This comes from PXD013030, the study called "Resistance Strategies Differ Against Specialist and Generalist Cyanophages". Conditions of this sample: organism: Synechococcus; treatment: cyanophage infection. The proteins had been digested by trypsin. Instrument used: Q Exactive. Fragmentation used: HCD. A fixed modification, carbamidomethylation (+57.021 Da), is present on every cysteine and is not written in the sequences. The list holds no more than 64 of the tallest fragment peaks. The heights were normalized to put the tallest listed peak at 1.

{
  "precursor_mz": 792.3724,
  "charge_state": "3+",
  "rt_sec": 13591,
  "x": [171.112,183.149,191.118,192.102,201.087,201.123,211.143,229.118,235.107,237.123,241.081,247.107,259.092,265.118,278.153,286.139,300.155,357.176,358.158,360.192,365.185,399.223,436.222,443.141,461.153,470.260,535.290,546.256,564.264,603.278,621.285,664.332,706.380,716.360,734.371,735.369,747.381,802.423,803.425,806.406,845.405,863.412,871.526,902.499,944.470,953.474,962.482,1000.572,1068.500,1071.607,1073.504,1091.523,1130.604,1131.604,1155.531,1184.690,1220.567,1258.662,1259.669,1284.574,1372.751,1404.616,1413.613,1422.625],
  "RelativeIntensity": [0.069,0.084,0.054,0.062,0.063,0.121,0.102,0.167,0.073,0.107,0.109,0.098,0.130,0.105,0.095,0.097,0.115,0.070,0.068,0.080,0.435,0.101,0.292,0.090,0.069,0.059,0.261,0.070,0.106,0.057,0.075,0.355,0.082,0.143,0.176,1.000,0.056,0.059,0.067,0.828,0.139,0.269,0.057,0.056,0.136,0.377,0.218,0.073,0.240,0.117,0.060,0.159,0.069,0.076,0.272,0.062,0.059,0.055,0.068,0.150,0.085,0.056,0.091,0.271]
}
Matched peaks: 278.15: y2 +MK, 365.19: y3 +S, 436.22: y4 +A, 535.29: y5 +V, 664.33: y6 +E, 735.37: y7 +A, 806.41: y8 +A, 953.47: y9 +F, 1068.50: y10 +D, 1155.53: y11 +S, 1284.57: y12 +E, 1413.61: y13 +E, 265.12: b2 +YT, 564.26: b5 +LGE, 621.29: b6 +G, 734.37: b7 +I, 863.41: b8 +E, 962.48: b9 +V, 1091.52: b10 +E, 1220.57: b11 +E, 1422.63: b13 +SD, 247.11: b2-H2O, 360.19: b3-H2O, 546.26: b5-H2O, 603.28: b6-H2O, 716.36: b7-H2O, 845.41: b8-H2O, 944.47: b9-H2O, 1073.50: b10-H2O, 1404.62: b13-H2O, 237.12: a2, 706.38: a7, 171.11: int LG, 201.09: int AE, 201.12: int EV-CO, 229.12: int EV, 241.08: int EE-H2O, 259.09: int EE, 300.16: int LGE, 357.18: int LGEG, 358.16: int EVE, 399.22: int GIEV, 461.15: int EESD
Top hit: YTLGEGIEVEESDFAAEVASMK 0.99
Elemental formula: C103H159N23O39S
Mass error: +2.8 ppm
Explained intensity: 84%
Backbone bonds with an ion: 17 of 21